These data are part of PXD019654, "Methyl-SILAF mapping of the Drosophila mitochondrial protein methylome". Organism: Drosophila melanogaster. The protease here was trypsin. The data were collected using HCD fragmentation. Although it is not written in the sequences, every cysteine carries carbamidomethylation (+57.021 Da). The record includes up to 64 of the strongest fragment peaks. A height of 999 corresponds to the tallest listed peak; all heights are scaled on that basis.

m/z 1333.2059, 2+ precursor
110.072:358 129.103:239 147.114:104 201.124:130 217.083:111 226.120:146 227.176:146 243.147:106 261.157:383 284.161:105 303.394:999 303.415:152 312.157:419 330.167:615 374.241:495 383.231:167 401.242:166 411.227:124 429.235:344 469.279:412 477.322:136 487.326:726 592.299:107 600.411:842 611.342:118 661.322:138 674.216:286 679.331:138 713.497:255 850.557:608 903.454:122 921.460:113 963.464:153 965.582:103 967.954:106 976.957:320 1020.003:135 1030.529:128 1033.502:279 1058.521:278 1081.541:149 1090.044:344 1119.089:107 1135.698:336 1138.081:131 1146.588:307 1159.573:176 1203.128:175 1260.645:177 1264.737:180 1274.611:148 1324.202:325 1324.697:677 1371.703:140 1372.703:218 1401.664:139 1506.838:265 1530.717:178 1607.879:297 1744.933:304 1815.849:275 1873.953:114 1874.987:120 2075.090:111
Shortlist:
1) ESLVYSLEHTNQEGLDHILLLNK, 99%
Modifications: none; Elemental formula: C118H189N31O39; Error: +8.0 ppm; Intensity explained: 77%; Bond coverage: 18 of 22
Peaks accounted for: 110.072 = Imm-H; 129.103 = y1-H2O; 147.114 = y1; 201.124 = int. SL; 217.083 = b2; 227.176 = int. IL; 243.147 = y2-H2O; 261.157 = y2; 312.157 = b3-H2O; 330.167 = b3; 374.241 = y3; 401.242 = a4; 411.227 = b4-H2O; 429.235 = b4; 477.322 = int. HILL; 487.326 = y4; 592.299 = b5; 600.411 = y5; 661.322 = b6-H2O; 679.331 = b6; 713.497 = y6; 850.557 = y7; 903.454 = b8-H2O; 921.460 = b8; 965.582 = y8; 967.954 = b17-H2O²⁺; 976.957 = b17²⁺; 1030.529 = a9; 1033.502 = b18²⁺; 1058.521 = b9; 1081.541 = b19-NH3²⁺; 1090.044 = b19²⁺; 1119.089 = y19²⁺; 1135.698 = y10; 1138.081 = b20-NH3²⁺; 1146.588 = b20²⁺; 1159.573 = b10; 1203.128 = b21²⁺; 1264.737 = y11; 1324.202 = parent-H2O²⁺; 1324.697 = parent-NH3²⁺; 1401.664 = b12; 1506.838 = y13; 1530.717 = b13; 1607.879 = y14; 1744.933 = y15; 1815.849 = b16